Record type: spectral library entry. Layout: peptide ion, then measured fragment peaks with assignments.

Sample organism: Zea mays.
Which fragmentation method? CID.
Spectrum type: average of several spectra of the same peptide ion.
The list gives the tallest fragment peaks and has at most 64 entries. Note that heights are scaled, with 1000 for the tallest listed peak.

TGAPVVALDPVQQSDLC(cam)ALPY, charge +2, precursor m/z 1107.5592
1) {279.128, 1000} "y2+"
2) {392.211, 158} "y3+"
3) {398.234, 27} "a5+"
4) {426.228, 213} "b5+"
5) {497.301, 43} "a6+"
6) {507.285, 28} "b6-H2O+"
7) {525.295, 310} "b6+"
8) {547.208, 32}
9) {568.338, 43} "a7+"
10) {573.260, 31}
11) {578.320, 34} "b7-H2O+"
12) {596.333, 212} "b7+"
13) {623.276, 55} "y5+"
14) {660.291, 54}
15) {675.264, 37}
16) {681.419, 41} "a8+"
17) {682.356, 34}
18) {691.403, 40} "b8-H2O+"
19) {709.413, 469} "b8+"
20) {730.864, 21}
21) {739.867, 82}
22) {752.388, 32}
23) {770.322, 53}
24) {788.350, 44}
25) {796.410, 156}
26) {803.325, 33}
27) {804.921, 46}
28) {824.439, 467} "b9+"
29) {830.920, 106}
30) {837.396, 30}
31) {857.933, 25}
32) {862.425, 28}
33) {862.927, 41}
34) {866.437, 246}
35) {876.422, 144}
36) {903.436, 29}
37) {908.435, 36}
38) {911.940, 200}
39) {916.402, 58}
40) {921.493, 36} "b10+"
41) {928.403, 33}
42) {929.407, 36}
43) {954.441, 29}
44) {968.487, 91}
45) {999.443, 88}
46) {1020.558, 165} "b11+"
47) {1023.462, 42}
48) {1043.431, 30}
49) {1053.504, 28}
50) {1066.479, 44} "y9+"
51) {1068.519, 26}
52) {1109.554, 56}
53) {1113.529, 75}
54) {1114.469, 73}
55) {1148.618, 80} "b12+"
56) {1194.534, 26} "y10+"
57) {1228.553, 66}
58) {1276.678, 47} "b13+"
59) {1298.596, 23}
60) {1299.585, 26}
61) {1390.648, 38} "y12+"
62) {1411.671, 31}
63) {1478.742, 27} "b15+"
64) {1591.811, 22} "b16+"
ID confidence: almost certain